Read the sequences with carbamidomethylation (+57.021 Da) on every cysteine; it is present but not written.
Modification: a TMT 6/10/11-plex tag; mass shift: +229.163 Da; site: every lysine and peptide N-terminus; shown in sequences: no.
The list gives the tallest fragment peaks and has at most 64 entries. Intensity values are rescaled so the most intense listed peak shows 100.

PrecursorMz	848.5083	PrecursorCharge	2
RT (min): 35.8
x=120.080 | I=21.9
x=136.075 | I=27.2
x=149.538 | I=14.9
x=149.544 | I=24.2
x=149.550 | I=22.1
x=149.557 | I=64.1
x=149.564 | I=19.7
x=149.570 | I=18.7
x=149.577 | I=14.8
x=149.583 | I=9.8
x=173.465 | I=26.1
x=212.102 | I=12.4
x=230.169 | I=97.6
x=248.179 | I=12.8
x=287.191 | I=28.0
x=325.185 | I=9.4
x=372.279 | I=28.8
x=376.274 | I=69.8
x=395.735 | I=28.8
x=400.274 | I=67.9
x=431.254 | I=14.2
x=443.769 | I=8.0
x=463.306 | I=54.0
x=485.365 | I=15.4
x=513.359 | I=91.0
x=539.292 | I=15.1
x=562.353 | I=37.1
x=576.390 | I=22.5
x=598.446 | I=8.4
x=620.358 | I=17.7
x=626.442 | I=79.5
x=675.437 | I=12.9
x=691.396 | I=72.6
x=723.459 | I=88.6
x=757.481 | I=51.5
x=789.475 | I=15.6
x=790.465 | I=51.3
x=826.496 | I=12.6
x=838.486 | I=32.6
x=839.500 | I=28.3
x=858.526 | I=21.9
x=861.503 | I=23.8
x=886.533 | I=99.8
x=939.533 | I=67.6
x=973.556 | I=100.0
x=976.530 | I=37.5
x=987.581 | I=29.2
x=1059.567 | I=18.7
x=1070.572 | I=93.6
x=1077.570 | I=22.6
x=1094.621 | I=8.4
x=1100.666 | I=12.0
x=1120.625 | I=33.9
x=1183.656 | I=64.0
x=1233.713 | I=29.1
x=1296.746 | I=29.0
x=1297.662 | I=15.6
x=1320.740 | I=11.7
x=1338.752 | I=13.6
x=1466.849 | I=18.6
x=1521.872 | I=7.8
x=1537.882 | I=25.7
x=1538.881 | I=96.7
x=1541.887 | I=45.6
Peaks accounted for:
* 120.080 = imm. F
* 230.169 = cleaved tag
* 287.191 = b1
* 372.279 = a2
* 376.274 = y1
* 400.274 = b2
* 463.306 = y2
* 485.365 = a3
* 513.359 = b3
* 576.390 = y3
* 598.446 = a4
* 626.442 = b4
* 723.459 = y4
* 757.481 = b5
* 838.486 = y5
* 839.500 = prec-H2O++
* 858.526 = b6
* 939.533 = y6
* 973.556 = b7
* 1070.572 = y7
* 1120.625 = b8
* 1183.656 = y8
* 1233.713 = b9
* 1296.746 = y9
* 1320.740 = b10
Ranked matches: {"GLLLMTDFLSK": "high"}
PTMs: only the fixed ones | Calculated mass: 1695.0047 Da | Precursor mass error: -1.5 ppm | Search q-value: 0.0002 | Neutral mass: 1695.002 Da | Order not fixed by the main ion series: none

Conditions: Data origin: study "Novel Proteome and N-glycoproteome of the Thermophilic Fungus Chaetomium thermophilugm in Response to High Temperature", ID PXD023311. Organism: Thermochaetoides thermophila. The sample: strain: CGMCC 3.17990; material: mycelium; medium: CCM medium; time: 3 days growth; temperature: 30, 50 and 55 °C mixed in one TMT set; fraction: 10. Digestion enzyme: trypsin. Instrument: Q Exactive Plus; fragmentation: HCD.